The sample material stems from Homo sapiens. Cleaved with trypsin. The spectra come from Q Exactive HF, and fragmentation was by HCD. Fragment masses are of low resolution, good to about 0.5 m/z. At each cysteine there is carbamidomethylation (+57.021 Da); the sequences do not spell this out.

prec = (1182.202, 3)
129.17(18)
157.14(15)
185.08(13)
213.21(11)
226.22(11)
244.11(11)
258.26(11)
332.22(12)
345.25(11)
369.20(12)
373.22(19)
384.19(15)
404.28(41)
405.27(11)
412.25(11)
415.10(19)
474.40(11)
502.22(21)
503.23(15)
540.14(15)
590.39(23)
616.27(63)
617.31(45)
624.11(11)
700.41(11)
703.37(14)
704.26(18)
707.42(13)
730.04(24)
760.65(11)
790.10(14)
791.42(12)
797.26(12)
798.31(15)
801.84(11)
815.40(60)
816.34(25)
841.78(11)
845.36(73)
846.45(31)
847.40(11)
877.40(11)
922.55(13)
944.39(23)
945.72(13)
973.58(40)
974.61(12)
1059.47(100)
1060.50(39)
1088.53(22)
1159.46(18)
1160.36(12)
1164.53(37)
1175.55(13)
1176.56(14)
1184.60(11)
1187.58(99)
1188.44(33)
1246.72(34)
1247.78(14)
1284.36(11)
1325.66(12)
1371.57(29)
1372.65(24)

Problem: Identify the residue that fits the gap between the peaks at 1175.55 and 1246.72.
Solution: gap=71.17; residue=alanine (A); residue mass=71.04

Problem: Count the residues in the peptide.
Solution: A total of 33 residues.

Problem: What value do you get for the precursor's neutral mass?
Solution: 3543.584 Da, calculated as (m/z − 1.00728) × 3.

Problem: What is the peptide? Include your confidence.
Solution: REESPMDVDQPSPSAQDTQSIASDGTPQGEKEK, 0.99

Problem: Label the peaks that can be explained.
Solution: 1059.47 b9, 1187.58 b10, 845.36 b7, 815.40 y7, 404.28 y3, 973.58 y9, 1060.50 b9 isotope, 1246.72 y12, 1188.44 b10 isotope, 846.45 b7 isotope, 1371.57 b12, 816.34 y7 isotope, 1372.65 b12 isotope, 944.39 b8, 590.39 y5, 1088.53 y10, 502.22 b4, 415.10 b3, 129.17 a1 or y1-H2O, 1247.78 y12 isotope, 1175.55 y11, 974.61 y9 isotope, 405.27 y3 isotope, 700.41 y6-H2O

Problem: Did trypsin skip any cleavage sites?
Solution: 2 left uncut: after R1 and K31.

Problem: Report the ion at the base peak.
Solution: You are looking at b9 at m/z 1059.47, which corresponds to the first 9 residues (REESPMDVD), charge 1+.

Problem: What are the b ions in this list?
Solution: b3, b4, b7, b8, b9, b10 and b12.

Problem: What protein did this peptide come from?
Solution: E3 ubiquitin-protein ligase HUWE1 (HUWE1, Q7Z6Z7), residues 3805 to 3837.